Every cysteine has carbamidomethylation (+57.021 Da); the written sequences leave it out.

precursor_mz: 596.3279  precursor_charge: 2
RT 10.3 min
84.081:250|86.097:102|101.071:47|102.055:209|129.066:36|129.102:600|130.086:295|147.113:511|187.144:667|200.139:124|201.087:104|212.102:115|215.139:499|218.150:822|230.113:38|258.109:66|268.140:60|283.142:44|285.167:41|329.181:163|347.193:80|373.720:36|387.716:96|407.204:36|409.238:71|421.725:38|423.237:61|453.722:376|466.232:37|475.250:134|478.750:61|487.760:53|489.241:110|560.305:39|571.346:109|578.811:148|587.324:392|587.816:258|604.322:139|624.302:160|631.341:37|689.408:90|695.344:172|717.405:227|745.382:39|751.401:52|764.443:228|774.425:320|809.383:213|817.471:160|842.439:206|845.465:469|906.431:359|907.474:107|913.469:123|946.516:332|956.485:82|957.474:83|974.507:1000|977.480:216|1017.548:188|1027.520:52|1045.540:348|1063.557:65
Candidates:
* QRGVYLGAEAK	0.99
Molecular formula: C52H86N16O16; Monoisotopic mass: 1190.6408 Da; Precursor mass error: +0.4 ppm; Matched intensity: 65%; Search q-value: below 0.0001; Species: Sordaria macrospora; Stretches of unproven order: Q1-R2, G3-V4
Ions assigned: {"147.11": "y1", "218.15": "y2", "347.19": "y3", "475.25": "y5", "751.40": "y7", "285.17": "b2", "604.32": "b5", "717.41": "b6", "774.43": "b7", "387.72": "b7(2+)", "845.47": "b8", "423.24": "b8(2+)", "974.51": "b9", "487.76": "b9(2+)", "1045.54": "b10", "129.10": "y1-18", "130.09": "y1-17", "200.14": "y2-18", "329.18": "y3-18", "268.14": "b2-17", "956.49": "b9-18", "957.47": "b9-17", "478.75": "b9-18(2+)", "1027.52": "b10-18", "101.07": "a1", "689.41": "a6", "817.47": "a8", "946.52": "a9", "1017.55": "a10", "587.32": "parent-18(2+)", "587.82": "parent-17(2+)", "129.07": "int(GA)", "201.09": "int(AE)", "258.11": "int(GAE)", "84.08": "immonium K-17", "86.10": "immonium L/I", "102.06": "immonium E"}

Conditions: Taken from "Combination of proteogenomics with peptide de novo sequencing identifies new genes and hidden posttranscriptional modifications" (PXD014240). The sample was obtained from Sordaria macrospora. The sample: strain: R19027 (wild type); genotype: wild type; genome: PRJNA391581; material: mycelium; time: 7 days; medium: BMM liquid medium; method: trypsin digestion, pH 8. The protease here was trypsin.